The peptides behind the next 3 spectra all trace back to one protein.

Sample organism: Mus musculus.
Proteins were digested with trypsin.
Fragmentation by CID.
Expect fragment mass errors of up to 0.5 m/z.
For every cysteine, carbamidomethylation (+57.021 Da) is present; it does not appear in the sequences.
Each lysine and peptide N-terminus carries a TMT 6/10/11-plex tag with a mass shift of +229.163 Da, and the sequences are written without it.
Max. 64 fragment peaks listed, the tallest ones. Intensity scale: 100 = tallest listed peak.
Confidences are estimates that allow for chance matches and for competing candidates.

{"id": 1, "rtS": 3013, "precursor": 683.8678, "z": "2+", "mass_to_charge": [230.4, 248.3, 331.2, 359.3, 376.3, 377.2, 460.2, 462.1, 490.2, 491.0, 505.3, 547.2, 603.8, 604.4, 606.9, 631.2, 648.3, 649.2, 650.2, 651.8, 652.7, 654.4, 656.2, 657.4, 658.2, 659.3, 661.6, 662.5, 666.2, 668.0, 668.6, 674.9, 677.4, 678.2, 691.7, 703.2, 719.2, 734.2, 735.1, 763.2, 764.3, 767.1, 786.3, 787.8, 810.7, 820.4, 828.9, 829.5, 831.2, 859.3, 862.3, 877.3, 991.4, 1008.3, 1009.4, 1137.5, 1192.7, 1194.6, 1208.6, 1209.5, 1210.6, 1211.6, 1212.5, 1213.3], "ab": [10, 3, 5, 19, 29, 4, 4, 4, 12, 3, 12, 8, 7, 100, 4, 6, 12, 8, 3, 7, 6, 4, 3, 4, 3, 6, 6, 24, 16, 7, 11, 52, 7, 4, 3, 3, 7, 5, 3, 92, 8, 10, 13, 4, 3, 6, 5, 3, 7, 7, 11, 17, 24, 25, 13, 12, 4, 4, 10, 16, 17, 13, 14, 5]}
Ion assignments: 376.3: y1 | 505.3: y2 | 604.4: y3 | 820.4: y5 | 877.3: y6 | 1008.3: y7 | 490.2: b2 | 547.2: b3 | 648.3: b4 | 763.2: b5 | 862.3: b6 | 991.4: b7 | 331.2: a1 | 462.1: a2 | 359.3: b1 or y1-NH3 | 674.9: precursor-H2O++ | 377.2: y1 isotope | 491.0: b2 isotope | 764.3: b5 isotope | 1009.4: y7 isotope
Likeliest peptide: EMGTDVEK
Match probability: 0.99
Alternatives: -

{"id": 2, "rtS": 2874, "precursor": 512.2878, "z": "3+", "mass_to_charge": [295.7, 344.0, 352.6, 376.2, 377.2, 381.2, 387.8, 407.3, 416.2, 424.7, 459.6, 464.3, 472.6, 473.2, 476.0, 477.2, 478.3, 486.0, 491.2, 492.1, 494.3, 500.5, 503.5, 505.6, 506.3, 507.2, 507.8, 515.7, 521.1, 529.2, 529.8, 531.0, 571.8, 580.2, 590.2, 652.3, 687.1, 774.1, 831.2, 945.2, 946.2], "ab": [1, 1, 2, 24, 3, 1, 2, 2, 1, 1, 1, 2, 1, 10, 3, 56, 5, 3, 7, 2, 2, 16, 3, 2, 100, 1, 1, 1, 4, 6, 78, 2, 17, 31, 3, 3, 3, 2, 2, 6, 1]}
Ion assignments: 376.2: y1 | 477.2: y2 | 590.2: y3 | 352.6: y4++ | 687.1: b5 | 387.8: b6++ | 945.2: b8 | 529.8: b9++ | 580.2: b10++ | 473.2: b8++ or a3 | 571.8: b10-NH3++ or b10-H2O++ | 506.3: precursor-H2O+++ | 377.2: y1 isotope | 478.3: y2 isotope | 946.2: b8 isotope
Likeliest peptide: AEADASGNLTK
Match probability: 0.99
Alternatives: -

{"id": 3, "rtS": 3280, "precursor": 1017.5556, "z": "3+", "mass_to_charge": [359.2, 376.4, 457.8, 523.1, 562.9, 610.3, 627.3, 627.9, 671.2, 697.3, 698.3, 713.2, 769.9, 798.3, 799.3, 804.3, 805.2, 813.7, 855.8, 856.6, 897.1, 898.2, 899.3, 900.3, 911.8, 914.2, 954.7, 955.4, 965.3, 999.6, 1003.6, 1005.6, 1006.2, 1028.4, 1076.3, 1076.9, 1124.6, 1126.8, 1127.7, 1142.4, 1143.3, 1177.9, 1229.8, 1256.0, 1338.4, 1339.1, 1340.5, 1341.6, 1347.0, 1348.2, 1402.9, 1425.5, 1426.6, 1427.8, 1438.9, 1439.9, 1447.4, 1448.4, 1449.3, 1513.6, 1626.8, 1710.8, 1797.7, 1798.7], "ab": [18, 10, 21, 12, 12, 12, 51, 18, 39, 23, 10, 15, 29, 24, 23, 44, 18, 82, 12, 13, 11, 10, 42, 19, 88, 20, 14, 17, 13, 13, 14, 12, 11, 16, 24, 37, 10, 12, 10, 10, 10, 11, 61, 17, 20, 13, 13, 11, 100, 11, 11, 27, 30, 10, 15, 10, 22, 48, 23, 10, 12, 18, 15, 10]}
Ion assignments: 376.4: y1 | 523.1: y2 | 610.3: y3 | 697.3: y4 | 798.3: y5 | 1028.4: y7 | 1142.4: y8 | 1229.8: y9 | 1425.5: y11 | 713.2: y11++ | 1710.8: y14 | 855.8: y14++ | 1797.7: y15 | 1347.0: y21++ | 359.2: b1 | 457.8: b4++ | 1124.6: b6 | 562.9: b6++ | 627.3: b7++ | 1340.5: b8 | 671.2: b8++ | 769.9: b10++ | 813.7: b11++ | 911.8: b13++ | 1076.9: b16++ | 1126.8: b17++ | 1177.9: b18++ | 804.3: b11-H2O++ | 899.3: y6 or y15++ | 954.7: b14++ or y16-H2O++ | 698.3: y4 isotope | 1341.6: b8 isotope | 1426.6: y11 isotope | 1798.7: y15 isotope
Likeliest peptide: EPTKPLESPTSPVSNETTSSFK
Match probability: 0.99
Alternatives: -

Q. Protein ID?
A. A-kinase anchor protein 12 (Akap12, Q9WTQ5).